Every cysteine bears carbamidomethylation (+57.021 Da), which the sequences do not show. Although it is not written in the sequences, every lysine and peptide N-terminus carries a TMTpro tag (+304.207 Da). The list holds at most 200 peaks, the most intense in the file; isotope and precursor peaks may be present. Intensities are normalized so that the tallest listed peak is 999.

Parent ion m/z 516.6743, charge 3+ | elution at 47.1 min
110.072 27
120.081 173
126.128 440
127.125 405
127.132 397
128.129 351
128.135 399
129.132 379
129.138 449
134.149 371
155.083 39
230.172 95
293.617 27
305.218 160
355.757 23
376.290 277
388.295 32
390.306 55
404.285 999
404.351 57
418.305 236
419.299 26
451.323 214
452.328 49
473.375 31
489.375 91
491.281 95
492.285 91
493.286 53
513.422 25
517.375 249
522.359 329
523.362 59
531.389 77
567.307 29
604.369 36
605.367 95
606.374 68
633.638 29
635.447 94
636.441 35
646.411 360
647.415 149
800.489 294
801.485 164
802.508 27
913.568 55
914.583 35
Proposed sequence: LLDPGIIAK, probability 99%
Calculated mass: 1546.9944 Da; Error: +4.3 ppm; Matched intensity: 67%; Backbone bonds with an ion: 7 of 8; Protein: U8 snoRNA-decapping enzyme (Nudt16, Q6P3D0); Taxon: Mus musculus; Order not shown by the fragments: P4-G5
Marked peaks:
451.323,y1
522.359,y2
635.447,y3
418.305,b1
531.389,b2
646.411,b3
800.489,b5
913.568,b6
390.306,a1
155.083,internal PG
305.218,cleaved tag
126.128,tag reporter
127.125,tag reporter
127.132,tag reporter
128.129,tag reporter
128.135,tag reporter
129.132,tag reporter
129.138,tag reporter
134.149,tag reporter
452.328,y1+i
523.362,y2+i
647.415,b3+i
801.485,b5+i

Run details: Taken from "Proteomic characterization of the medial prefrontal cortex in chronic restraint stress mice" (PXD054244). Material from Mus musculus was analysed. Recorded for this sample: material: medial prefrontal cortex. For digestion, trypsin was used. Instrument = Orbitrap Fusion Lumos.